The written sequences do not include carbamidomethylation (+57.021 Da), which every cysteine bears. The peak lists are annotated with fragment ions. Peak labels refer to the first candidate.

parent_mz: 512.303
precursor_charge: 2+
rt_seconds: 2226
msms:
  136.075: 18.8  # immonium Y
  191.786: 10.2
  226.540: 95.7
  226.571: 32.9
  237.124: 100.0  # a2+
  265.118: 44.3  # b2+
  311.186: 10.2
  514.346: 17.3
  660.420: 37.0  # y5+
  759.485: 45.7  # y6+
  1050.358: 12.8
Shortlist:
1. TYVFPIRK	90%
Mods: none; Share of listed intensity explained: 58%; Backbone bonds with an ion: 2 of 7; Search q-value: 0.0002

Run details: Sample origin: Fervidobacterium gondwanense DSM 13020. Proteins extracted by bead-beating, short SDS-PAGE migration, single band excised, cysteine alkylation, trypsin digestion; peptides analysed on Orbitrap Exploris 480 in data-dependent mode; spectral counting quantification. Recorded for this sample: strain: DSM 13020; genome: CP126501. Protease: trypsin. MS used: Orbitrap Exploris 480.